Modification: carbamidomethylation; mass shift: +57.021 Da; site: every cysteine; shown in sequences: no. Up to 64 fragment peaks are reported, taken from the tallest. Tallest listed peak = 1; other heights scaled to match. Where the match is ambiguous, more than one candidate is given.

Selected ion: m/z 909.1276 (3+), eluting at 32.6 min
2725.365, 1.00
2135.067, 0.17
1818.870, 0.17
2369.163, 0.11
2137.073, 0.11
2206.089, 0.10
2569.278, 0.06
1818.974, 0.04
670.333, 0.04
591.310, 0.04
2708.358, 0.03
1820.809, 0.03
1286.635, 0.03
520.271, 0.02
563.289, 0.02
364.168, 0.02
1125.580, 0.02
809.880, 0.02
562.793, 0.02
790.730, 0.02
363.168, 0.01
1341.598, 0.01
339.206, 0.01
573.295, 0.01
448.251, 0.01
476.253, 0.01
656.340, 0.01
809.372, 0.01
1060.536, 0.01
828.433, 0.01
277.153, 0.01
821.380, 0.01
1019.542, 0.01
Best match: GVSLYAPSHGLQEVYFDSNSWKIK - 90%
Molecular formula: C126H185N31O37 | Calculated monoisotopic mass: 2724.3548 Da | Explained intensity: 71% | Backbone bonds with an ion: 6 of 23 | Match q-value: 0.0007 | Observed mass: 2724.361 Da
Fragment annotation: 339.206: b4-H2O, 520.271: b5, 562.793: y9++, 573.295: b6-H2O, 591.310: b6, 670.333: b13++, 2135.067: y18, 2206.089: y19, 2369.163: y20, 2569.278: y22, 2725.365: parent

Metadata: Conditions of this sample: organism: Oncorhynchus mykiss. Proteins were cut into peptides with trypsin. Spectra from timsTOF Pro.